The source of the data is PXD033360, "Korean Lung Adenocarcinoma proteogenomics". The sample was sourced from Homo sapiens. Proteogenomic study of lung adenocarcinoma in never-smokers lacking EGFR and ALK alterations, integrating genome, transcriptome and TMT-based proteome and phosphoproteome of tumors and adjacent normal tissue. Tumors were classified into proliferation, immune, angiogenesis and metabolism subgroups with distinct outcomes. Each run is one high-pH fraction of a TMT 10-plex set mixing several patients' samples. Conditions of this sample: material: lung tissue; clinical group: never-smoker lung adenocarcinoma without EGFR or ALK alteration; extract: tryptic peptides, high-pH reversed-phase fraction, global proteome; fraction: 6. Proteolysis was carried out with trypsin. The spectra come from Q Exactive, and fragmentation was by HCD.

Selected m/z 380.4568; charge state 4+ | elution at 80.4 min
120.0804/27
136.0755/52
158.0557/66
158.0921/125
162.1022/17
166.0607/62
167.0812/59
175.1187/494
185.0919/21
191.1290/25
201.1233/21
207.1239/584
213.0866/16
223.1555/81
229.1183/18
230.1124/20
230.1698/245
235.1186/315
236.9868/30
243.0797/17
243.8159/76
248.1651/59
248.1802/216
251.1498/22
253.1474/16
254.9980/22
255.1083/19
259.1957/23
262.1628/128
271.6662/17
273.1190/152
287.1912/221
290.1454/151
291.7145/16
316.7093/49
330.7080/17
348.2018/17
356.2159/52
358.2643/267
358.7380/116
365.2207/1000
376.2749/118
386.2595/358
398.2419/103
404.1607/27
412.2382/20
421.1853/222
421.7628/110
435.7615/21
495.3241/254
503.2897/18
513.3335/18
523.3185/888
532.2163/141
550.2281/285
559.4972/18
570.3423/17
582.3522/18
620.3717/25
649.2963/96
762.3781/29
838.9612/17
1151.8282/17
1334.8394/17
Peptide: (tmt)-GVHPHIVEMDR
Reliability: secure, 99%
Could also be: none
Molecular formula: C63[13C]4H108N19[15N]O18S
Theoretical neutral mass: 1517.7976 Da
Error: +0.3 ppm
Intensity explained: 67%
Bonds covered: 10 of 10
Taxon: Homo sapiens
Observed mass: 1517.798 Da
Ion assignments: 175.1187 (y1 +R), 290.1454 (y2 +D), 421.1853 (y3 +M), 550.2281 (y4 +E), 649.2963 (y5 +V), 762.3781 (y6 +I), 287.1912 (b1 +(tmt)-G), 386.2595 (b2 +V), 523.3185 (b3 +H), 262.1628 (b3++), 620.3717 (b4 +P), 253.1474 (b5+++ +H), 435.7615 (b6++ +I), 158.0921 (y1-NH3), 273.1190 (y2-NH3), 404.1607 (y3-NH3), 532.2163 (y4-H2O), 259.1957 (a1), 358.2643 (a2), 495.3241 (a3), 201.1233 (int(VE-CO)), 207.1239 (int(HP-CO)), 223.1555 (int(HI-CO)), 229.1183 (int(VE)), 235.1186 (int(HP)), 251.1498 (int(HI)), 348.2018 (int(PHI)), 230.1698 (whole tag)